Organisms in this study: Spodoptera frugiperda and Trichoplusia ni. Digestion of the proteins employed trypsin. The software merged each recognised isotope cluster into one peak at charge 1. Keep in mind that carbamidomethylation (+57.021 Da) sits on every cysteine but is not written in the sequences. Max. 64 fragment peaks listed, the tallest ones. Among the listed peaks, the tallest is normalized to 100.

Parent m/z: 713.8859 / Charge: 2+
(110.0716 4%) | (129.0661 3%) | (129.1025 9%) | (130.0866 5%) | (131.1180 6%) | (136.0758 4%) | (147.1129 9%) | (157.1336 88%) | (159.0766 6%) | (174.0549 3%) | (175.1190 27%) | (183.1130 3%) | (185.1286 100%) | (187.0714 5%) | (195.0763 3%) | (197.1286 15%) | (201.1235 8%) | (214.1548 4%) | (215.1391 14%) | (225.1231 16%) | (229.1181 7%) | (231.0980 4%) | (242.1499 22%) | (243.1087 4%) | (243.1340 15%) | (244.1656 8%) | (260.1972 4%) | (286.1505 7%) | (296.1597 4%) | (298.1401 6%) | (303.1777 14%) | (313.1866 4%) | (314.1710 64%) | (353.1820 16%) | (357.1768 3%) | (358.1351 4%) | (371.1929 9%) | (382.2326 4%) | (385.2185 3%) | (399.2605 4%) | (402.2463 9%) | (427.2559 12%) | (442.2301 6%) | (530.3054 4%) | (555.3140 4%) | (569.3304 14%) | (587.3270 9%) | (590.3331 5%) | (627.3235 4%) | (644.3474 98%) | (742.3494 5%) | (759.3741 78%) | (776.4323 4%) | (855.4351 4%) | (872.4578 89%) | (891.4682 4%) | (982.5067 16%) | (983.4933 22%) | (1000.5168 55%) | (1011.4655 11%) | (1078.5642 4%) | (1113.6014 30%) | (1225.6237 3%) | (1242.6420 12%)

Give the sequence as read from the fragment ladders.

The precursor at m/z 713.8859 with charge 2+ has a neutral mass of 1425.757 Da.

y series, reading in from the C-terminus, initial value water plus a proton (19.018):
y1 175.1190: +156.1012 = R
y2 303.1777: +128.0587 = Q
y3 402.2463: +99.0686 = V
y4 530.3054: +128.0591 = Q
y5 587.3270: +57.0216 = G
y6 644.3474: +57.0204 = G
y7 759.3741: +115.0267 = D
y8 872.4578: +113.0837 = L/I
y9 1000.5168: +128.0590 = Q
y10 1113.6014: +113.0846 = L/I
y11 1242.6420: +129.0406 = E
Delta (MH+ - last y): 184.12 = possibly A + L/I (order not shown)

b ladder, read from the N-terminal end, beginning with a proton (1.007):
b2 185.1286: +184.1213 = possibly A + L/I (order not shown)
b3 314.1710: +129.0424 = E
b4 427.2559: +113.0849 = L/I
b5 555.3140: +128.0581 = Q

From these steps alone: (184.1213 Da)ELQLDGGQVQR. Read L as L or I.

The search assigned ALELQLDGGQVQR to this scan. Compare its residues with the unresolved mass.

184.1213 Da is AL, whose residues add up to 184.121.
Whole peptide: calculated 1425.758 Da, measured 1425.757.

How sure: 99%
Fragment assignments: 185.1286 b2, 644.3474 y6, 872.4578 y8, 157.1336 a2, 759.3741 y7, 314.1710 b3, 1000.5168 y9, 1113.6014 y10, 175.1190 y1, 983.4933 y9-NH3, 242.1499 internal LQ, 225.1231 internal LE-H2O, 982.5067 y9-H2O, 353.1820 internal ELQ-H2O, 243.1340 internal LE, 215.1391 internal LE-CO, 303.1777 y2, 1242.6420 y11, 427.2559 b4, 371.1929 internal ELQ, 587.3270 y5, 402.2463 y3, 201.1235 internal LD-CO, 286.1505 y2-NH3, 229.1181 internal LD, 742.3494 y7-NH3, 243.1087 internal GGQ, 855.4351 y8-NH3, 555.3140 b5, 296.1597 b3-H2O, 530.3054 y4, 214.1548 internal LQ-CO, 399.2605 a4, 358.1351 internal DGGQ, 627.3235 y6-NH3, 357.1768 internal QLD, 385.2185 y3-NH3, 1225.6237 y11-NH3